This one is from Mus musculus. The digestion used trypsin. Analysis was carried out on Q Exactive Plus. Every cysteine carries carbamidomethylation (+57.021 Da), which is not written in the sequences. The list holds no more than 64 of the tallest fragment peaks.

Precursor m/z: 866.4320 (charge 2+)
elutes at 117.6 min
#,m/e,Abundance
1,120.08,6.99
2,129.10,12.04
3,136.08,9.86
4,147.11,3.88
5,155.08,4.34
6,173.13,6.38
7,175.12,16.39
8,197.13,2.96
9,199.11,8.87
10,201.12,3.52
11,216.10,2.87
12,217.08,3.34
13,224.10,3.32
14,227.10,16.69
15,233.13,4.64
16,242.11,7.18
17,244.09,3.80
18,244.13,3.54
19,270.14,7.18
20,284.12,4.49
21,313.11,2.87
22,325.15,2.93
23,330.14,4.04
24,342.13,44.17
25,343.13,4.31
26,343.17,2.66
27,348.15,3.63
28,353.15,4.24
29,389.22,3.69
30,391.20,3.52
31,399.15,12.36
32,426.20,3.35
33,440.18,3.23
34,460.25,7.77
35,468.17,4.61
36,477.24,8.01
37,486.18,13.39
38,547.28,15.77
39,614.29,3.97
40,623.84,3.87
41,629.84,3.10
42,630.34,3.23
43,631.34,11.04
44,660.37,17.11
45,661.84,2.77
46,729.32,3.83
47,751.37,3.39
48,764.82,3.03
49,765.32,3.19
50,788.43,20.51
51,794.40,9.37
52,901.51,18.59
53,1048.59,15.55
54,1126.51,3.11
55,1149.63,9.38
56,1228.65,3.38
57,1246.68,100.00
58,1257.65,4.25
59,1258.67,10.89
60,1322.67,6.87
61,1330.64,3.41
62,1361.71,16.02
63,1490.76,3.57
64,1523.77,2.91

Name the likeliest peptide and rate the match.
SGPEDPTFLQLSAVDR 0.99

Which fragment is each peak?
175.12 y_1 | 389.22 y_3 | 460.25 y_4 | 547.28 y_5 | 660.37 y_6 | 788.43 y_7 | 901.51 y_8 | 1048.59 y_9 | 1149.63 y_10 | 1246.68 y_11 | 623.84 y_11++ | 1361.71 y_12 | 1490.76 y_13 | 794.40 y_14++ | 242.11 b_3 | 486.18 b_5 | 1228.65 y_11-H2O | 224.10 b_3-H2O | 353.15 b_4-H2O | 468.17 b_5-H2O | 155.08 int(GP) | 173.13 int(LS-CO) | 199.11 int(PT) | 201.12 int(LS) | 227.10 int(PE) | 284.12 int(GPE) | 342.13 int(PED) | 399.15 int(GPED) | 120.08 Imm-F

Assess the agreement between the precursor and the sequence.
Expected m/z 866.4310; deviation +1.1 ppm.

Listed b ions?
b3 and b5.

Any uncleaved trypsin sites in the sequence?
Missed sites: 0.